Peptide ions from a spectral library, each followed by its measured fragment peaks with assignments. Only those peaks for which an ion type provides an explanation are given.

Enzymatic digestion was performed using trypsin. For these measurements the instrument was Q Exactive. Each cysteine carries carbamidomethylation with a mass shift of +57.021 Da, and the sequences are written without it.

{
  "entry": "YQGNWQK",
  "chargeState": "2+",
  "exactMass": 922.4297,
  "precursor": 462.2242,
  "ms2": {"101.071": [2, "Q immonium"], "129.103": [13, "y1-H2O"], "130.087": [6, "y1-NH3"], "136.076": [100, "Y immonium"], "147.113": [6, "y1"], "159.092": [18, "W immonium"], "172.072": [1, "GN internal"], "257.161": [4, "y2-H2O"], "258.145": [7, "y2-NH3"], "275.104": [2, "b2-NH3"], "275.172": [3, "y2"], "292.130": [2, "b2"], "300.132": [2, "QGN internal"], "315.144": [3, "WQ internal"], "358.152": [3, "GNW internal"], "632.320": [8, "y5"], "743.348": [5, "y6-NH3"], "760.378": [2, "y6"]}
}
Posterior probability: 0.99